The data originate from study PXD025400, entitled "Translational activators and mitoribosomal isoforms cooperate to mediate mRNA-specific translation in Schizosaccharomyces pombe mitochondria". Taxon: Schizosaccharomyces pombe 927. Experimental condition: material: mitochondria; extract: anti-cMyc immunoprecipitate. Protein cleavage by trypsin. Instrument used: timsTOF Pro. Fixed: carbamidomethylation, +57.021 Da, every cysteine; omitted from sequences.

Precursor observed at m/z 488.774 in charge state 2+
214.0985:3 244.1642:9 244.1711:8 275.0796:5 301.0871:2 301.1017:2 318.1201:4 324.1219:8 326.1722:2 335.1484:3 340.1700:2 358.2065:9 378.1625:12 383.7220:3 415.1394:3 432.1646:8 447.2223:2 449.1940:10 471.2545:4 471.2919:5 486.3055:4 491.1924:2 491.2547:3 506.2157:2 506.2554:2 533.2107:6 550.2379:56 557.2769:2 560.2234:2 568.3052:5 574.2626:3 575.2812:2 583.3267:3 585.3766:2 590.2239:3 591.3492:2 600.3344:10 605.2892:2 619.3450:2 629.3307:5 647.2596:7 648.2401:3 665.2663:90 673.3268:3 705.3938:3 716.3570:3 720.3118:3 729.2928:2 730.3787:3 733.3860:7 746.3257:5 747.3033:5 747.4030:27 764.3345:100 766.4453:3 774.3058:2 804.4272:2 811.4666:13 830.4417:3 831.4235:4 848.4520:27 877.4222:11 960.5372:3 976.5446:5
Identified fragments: y2 244.1642 | y3 358.2065 | y4 471.2919 | b4 506.2554 | a5 591.3492 | y5 600.3344 | b5 619.3450 | a6 705.3938 | b6-NH3 716.3570 | y6-NH3 730.3787 | b6 733.3860 | y6 747.4030 | b7 830.4417 | y7-NH3 831.4235 | y7 848.4520 | prec 976.5446
Best match: KTFEINPK [0.99]
Mods: none | Chemical formula: C45H73N11O13 | Cleavages seen: 7 of 7 | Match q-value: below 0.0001 | From protein: Heat shock protein 90 homolog (swo1, P41887) | Location: 607-614
Likely interfering peptide: TLVDTNCR (2+, m/z 489.74): y2 335.1484 | y3 449.1940 | y4 550.2379 | y5 665.2663 | y6 764.3345 | y7 877.4222